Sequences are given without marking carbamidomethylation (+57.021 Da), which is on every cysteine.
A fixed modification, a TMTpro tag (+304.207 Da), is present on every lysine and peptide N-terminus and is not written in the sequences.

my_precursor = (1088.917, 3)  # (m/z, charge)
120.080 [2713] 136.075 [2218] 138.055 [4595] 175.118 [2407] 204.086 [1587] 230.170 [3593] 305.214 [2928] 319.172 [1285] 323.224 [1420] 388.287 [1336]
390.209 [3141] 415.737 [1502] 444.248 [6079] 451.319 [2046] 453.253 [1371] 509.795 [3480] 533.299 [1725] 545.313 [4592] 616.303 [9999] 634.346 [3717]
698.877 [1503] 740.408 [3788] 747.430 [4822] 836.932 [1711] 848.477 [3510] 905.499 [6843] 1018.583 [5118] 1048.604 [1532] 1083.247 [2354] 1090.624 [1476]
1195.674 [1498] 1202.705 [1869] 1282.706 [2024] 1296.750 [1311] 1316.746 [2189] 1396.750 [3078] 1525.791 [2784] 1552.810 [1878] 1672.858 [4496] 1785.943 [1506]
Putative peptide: GGNTLTGLALNYIFENSFKPEAGSR, very high, 99%
Chemical formula: C134[13C]14H232N34[15N]4O44; Matched intensity: 66%; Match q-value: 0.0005; From protein: Collagen alpha-1(XIV) chain (COL14A1, Q05707); Location: 232-256; Protein's organism: Homo sapiens; Measured neutral mass: 3263.729 Da; Order not shown by the fragments: G1-N3, A9-L10, P20-E21, G23-S24
Marked peaks: 616.303: y6, 905.499: b7, 1018.583: b8, 747.430: b5, 1672.858: y12, 634.346: b4, 848.477: b6, 390.209: y4, 1396.750: y10, 305.214: whole tag, 1525.791: y11, 120.080: immonium F, 175.118: y1, 1083.247: p-17^3+, 136.075: immonium Y, 1316.746: b11, 1282.706: y9, 1202.705: b10, 533.299: b3, 836.932: y12^2+, 1048.604: y7, 1785.943: y13, 698.877: y10^2+, 1195.674: y8, 319.172: y3

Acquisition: The sample derives from Homo sapiens. Cleavage enzyme: trypsin. Which instrument and fragmentation? Orbitrap Exploris 480 and HCD.